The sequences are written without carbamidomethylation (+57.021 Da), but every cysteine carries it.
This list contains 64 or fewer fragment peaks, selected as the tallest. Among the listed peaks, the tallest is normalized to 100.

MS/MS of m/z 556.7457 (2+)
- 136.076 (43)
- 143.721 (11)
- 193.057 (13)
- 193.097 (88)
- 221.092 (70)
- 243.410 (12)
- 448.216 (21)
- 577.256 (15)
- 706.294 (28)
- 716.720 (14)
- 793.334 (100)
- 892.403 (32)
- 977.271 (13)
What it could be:
1) GYVSEEESGR | 99%
Chemical formula: C45H69N13O20 | Precursor mass error: -1.2 ppm | Share of listed intensity explained: 86% | Bond coverage: 5 of 9 | From protein: NADPH-protochlorophyllide oxidoreductase (PpPOR2, Q75WT5) | Position in protein: 338-347 | Taxon: Physcomitrium patens | Order taken from the database: G1-Y2, E7-R10
Ion assignments: y7 at 793.334, a2 at 193.097, b2 at 221.092, imm. Y at 136.076, y8 at 892.403, y6 at 706.294, y4 at 448.216, y5 at 577.256

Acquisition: Sample: Physcomitrium patens. Recorded for this sample: material: protonema; treatment: low light; mixed genotypes: wild type background (plastid roGFP2 sensor line) and gr1 knockout. The enzyme used for digestion was trypsin. The instrument was Q Exactive, and the fragmentation method was HCD.